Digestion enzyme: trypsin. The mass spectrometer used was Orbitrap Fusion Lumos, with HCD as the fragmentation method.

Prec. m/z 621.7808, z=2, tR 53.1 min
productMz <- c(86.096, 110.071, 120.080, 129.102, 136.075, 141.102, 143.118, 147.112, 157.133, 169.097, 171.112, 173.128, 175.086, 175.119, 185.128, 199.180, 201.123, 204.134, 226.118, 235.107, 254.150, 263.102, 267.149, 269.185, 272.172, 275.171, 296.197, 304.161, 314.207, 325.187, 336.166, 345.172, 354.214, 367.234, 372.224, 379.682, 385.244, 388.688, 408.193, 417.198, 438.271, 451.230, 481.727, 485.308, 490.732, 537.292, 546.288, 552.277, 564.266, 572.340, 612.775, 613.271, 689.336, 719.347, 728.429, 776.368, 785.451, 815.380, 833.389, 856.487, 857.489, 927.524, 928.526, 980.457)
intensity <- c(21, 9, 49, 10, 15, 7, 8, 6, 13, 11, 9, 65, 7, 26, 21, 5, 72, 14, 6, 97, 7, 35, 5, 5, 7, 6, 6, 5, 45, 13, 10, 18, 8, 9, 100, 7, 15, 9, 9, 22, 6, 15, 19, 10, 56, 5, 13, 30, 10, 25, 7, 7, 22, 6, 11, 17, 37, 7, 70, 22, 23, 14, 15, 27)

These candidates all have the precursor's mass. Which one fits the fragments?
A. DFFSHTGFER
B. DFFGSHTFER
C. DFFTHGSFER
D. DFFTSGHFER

The answer is B, DFFGSHTFER.

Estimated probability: 0.99
Explained peaks:
m/z 110.071: H immonium
m/z 120.080: F immonium
m/z 175.119: y1
m/z 235.107: a2
m/z 263.102: b2
m/z 304.161: y2
m/z 336.166: y5-H2O 2+
m/z 345.172: y5 2+
m/z 379.682: y6-H2O 2+
m/z 388.688: y6 2+
m/z 408.193: y7-H2O 2+
m/z 417.198: y7 2+
m/z 451.230: y3
m/z 481.727: y8-H2O 2+
m/z 490.732: y8 2+
m/z 552.277: y4
m/z 564.266: y9 2+
m/z 612.775: precursor-H2O 2+
m/z 613.271: precursor-NH3 2+
m/z 689.336: y5
m/z 776.368: y6
m/z 815.380: y7-H2O
m/z 833.389: y7
m/z 980.457: y8